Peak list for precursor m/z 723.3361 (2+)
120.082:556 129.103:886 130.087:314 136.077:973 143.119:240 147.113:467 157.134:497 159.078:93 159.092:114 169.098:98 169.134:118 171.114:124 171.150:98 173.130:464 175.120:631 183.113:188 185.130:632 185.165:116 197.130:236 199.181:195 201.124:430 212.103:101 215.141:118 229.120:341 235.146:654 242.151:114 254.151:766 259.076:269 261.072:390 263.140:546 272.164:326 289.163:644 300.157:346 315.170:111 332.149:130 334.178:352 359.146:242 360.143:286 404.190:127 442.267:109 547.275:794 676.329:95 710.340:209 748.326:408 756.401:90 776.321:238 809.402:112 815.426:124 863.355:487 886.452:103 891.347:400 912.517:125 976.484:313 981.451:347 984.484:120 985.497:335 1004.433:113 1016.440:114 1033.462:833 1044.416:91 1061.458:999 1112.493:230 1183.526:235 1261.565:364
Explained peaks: 136.077 is imm. Y | 129.103 is y1-H2O | 547.275 is y5 | 235.146 is a2 | 263.140 is b2 | 147.113 is y1 | 334.178 is b3 | 981.451 is y9 | 130.087 is y1-NH3 | 1183.526 is y11 | 1112.493 is y10 | 710.340 is y6 | 809.402 is y7
Interpretation: VYAMGDVYPESSK, very high, 99%
Modified residues: none
Molecular formula: C64H96N14O22S
Theoretical neutral mass: 1444.6544 Da
Precursor error: +2.2 ppm
Matched intensity: 30%
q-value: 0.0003
Measured neutral mass: 1444.658 Da

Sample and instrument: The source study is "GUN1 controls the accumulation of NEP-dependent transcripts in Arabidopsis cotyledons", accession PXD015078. The sample is from Arabidopsis thaliana. Conditions of this sample: strain: Col-0; genotype: wild type; material: seedlings (cotyledons); treatment: lincomycin; time: 6 days after sowing; extract: soluble protein fraction. For digestion, trypsin was used. Instrument | Q Exactive.